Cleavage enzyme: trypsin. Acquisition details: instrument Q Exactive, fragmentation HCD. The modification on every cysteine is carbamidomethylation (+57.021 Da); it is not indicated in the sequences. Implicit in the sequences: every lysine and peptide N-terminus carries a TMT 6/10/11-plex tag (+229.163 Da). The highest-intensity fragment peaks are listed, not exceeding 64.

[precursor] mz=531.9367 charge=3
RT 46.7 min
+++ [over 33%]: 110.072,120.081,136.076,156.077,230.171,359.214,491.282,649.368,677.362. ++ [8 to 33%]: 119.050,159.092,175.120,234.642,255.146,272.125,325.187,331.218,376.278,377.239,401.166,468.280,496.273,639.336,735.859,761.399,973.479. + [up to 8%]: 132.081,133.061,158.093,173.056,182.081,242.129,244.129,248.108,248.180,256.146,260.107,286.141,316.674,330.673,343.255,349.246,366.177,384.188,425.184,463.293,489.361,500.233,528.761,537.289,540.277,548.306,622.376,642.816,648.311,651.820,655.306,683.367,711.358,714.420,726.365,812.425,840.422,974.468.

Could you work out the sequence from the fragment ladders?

In neutral form, the 3+ precursor at m/z 531.9367 has a mass of 1592.788 Da.

Reading the y ions from the C-terminus, with water plus a proton (19.018) as the start:
y1 156.077: +137.059 = H
y2 255.146: +99.069 = V
y3 384.188: +129.042 = E
y ion 540.277: +156.089 = a gap that could be R, or G + V
y ion 655.306: +115.029 = D
MH+ exceeds the last y ion by 938.49, corresponding to an unread stretch

b series from the N-terminal end, starting value H+ (1.007):
b1 377.239: +376.232 = F with the terminal +229.16
b2 491.282: +114.043 = N
b3 677.362: +186.080 = W
b4 840.422: +163.060 = Y

Given the precursor mass, the b ion at 840.422 and the y ion at 655.306 break bonds that are 99.07 apart: V

Putting the steps together: FNWYVD(156.089 Da)EVH. This is not a full sequence.

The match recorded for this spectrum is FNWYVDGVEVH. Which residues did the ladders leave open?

The gap of 156.089 is GV, calculated 156.090.
Peptide mass: 1592.783 Da (calculated).

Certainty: 0.99
Identified fragments:
136.08 immonium Y
110.07 immonium H
156.08 y1
491.28 b2
230.17 tag ion
120.08 immonium F
677.36 b3
649.37 a3
159.09 immonium W
272.13 internal VDG
377.24 b1
255.15 y2
401.17 internal DGVE
655.31 y6
840.42 b4
540.28 y5
286.14 internal GVE
812.43 a4
349.25 a1
366.18 y3-18
173.06 internal DG
242.13 y4^2
384.19 y3